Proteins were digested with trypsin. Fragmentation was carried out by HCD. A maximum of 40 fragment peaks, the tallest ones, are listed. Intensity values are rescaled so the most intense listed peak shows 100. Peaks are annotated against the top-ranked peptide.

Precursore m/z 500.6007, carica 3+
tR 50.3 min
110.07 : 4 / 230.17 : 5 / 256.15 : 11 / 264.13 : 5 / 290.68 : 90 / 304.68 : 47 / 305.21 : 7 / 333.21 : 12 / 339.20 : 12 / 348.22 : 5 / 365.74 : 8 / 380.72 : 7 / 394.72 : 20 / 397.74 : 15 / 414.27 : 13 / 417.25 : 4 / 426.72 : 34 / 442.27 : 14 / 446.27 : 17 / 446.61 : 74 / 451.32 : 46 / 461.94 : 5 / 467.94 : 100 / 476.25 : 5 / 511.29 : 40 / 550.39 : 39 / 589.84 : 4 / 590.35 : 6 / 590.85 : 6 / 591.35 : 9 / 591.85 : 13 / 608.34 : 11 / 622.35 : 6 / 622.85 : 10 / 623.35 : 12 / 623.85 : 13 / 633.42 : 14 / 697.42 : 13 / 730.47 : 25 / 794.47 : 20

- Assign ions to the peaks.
  H immonium at 110.07, b2-H3PO4++ at 256.15, b3-H3PO4++ at 304.68, intact tag at 305.21, y4-CH4SO++ at 365.74, y4++ at 397.74, y5-CH4SO++ at 414.27, b5-H3PO4++ at 426.72, b1 at 442.27, y5++ at 446.27, y1 at 451.32, p-H3PO4+++ at 467.94, b6-H3PO4++ at 476.25, b2-H3PO4 at 511.29, y2 at 550.39, b3-H3PO4 at 608.34, y3-CH4SO at 633.42, y3 at 697.42, y4-CH4SO at 730.47, y4 at 794.47

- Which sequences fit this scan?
  * [TMTpro]-HS[Phospho]PPM[Oxidation]VK[TMTpro] (secure)

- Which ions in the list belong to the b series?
  b1.

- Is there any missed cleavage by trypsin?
  None present.

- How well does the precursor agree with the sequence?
  The calculated m/z is 500.6028, so the error is -4.1 ppm.